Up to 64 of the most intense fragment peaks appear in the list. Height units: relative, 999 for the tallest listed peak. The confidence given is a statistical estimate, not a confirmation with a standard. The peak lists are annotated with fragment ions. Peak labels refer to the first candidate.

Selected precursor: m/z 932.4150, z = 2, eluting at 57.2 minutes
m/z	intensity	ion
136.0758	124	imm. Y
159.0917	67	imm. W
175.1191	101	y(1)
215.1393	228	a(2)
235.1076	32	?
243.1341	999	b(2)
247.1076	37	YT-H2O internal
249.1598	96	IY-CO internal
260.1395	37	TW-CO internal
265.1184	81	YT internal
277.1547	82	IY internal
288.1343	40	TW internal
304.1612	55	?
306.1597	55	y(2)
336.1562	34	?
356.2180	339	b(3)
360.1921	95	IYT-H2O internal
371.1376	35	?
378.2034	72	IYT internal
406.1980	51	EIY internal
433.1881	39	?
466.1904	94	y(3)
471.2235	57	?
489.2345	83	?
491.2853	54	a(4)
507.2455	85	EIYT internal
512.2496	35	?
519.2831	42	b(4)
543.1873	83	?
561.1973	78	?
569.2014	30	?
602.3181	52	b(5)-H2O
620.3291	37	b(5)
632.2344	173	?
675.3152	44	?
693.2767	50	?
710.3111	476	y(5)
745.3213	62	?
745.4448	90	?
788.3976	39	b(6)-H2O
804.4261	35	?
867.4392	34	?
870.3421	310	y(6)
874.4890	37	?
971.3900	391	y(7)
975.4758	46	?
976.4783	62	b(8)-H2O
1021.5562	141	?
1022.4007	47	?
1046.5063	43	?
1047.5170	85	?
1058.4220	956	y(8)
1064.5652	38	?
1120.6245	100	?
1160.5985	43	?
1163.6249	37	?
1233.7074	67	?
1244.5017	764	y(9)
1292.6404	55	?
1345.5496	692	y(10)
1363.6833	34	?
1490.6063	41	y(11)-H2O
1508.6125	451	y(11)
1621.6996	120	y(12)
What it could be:
1. IEIYTWSTC(cam)PFC(cam)MR	high
PTMs: carbamidomethylation on C9 and carbamidomethylation on C12 | Molecular formula: C83H122N20O23S3 | Theoretical neutral mass: 1862.8154 Da | Explained intensity: 80% | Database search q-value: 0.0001 | From protein: Probable glutaredoxin ssr2061 (ssr2061, P73492)

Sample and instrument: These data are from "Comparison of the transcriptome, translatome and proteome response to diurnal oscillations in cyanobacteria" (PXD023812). Origin (species): Synechocystis sp. PCC 6803 substr. GT-I. Conditions of this sample: strain: PCC 6803 substrain GT-I; material: cells; medium: BG-11; setting: turbidostat photobioreactor, artificial day-night light regime, 7% CO2. Protein cleavage by trypsin. Tandem mass spectra were obtained on Q Exactive HF by means of HCD fragmentation.